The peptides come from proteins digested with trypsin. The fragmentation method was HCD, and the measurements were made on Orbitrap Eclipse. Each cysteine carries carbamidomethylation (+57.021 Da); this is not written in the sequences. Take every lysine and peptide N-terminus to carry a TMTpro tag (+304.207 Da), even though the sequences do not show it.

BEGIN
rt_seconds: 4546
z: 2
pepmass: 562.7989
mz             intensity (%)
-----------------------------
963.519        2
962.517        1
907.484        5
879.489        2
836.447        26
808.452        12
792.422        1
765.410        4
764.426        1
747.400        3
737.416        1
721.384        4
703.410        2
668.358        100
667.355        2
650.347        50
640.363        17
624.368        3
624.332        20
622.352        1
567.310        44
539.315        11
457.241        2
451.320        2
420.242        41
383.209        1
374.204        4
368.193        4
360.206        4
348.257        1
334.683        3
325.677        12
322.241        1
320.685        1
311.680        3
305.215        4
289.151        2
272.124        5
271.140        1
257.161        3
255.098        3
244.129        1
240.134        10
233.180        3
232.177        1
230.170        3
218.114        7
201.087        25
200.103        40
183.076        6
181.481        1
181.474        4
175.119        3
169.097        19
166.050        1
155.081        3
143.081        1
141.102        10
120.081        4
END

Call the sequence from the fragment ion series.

The neutral mass is 1123.583 Da for the 2+ precursor at m/z 562.7989.

y series, C-terminal residue first, counted from water plus a proton (19.018):
y2 218.114: +199.096 = a gap (could be A + Q, in either order)
y3 289.151: +71.037 = A
y5 457.241: +168.090 = a gap (could be A + P, in either order)
Beyond the last y ion, up to the whole peptide (MH+): 667.35 = a gap that this step does not resolve

From the N-terminus, the b series, with one proton (1.007) as its origin:
b1 420.242: +419.235 = D with the terminal +304.21
b2 567.310: +147.068 = F
b3 668.358: +101.048 = T
b4 765.410: +97.052 = P
b5 836.447: +71.037 = A
b6 907.484: +71.037 = A
Whole peptide (MH+, less water) minus the last b ion: 199.10 = a gap (could be A + Q, in either order)

These singly charged ions give only part of the sequence: DFTPAA<gap 199.096>.

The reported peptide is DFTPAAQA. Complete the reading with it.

Gap 199.096 -> QA (199.096)
The peptide's calculated mass is 1123.583 Da.

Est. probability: 99%
Annotation:
m/z 120.08: imm F
m/z 141.10: int PA-CO
m/z 143.08: int AA
m/z 169.10: int PA
m/z 200.10: y2-H2O
m/z 201.09: y2-NH3
m/z 218.11: y2
m/z 240.13: int PAA
m/z 271.14: y3-H2O
m/z 272.12: y3-NH3
m/z 289.15: y3
m/z 305.22: intact tag
m/z 368.19: int PAAQ
m/z 420.24: b1
m/z 457.24: y5
m/z 539.32: a2
m/z 567.31: b2
m/z 640.36: a3
m/z 650.35: b3-H2O
m/z 668.36: b3
m/z 737.42: a4
m/z 747.40: b4-H2O
m/z 765.41: b4
m/z 808.45: a5
m/z 836.45: b5
m/z 879.49: a6
m/z 907.48: b6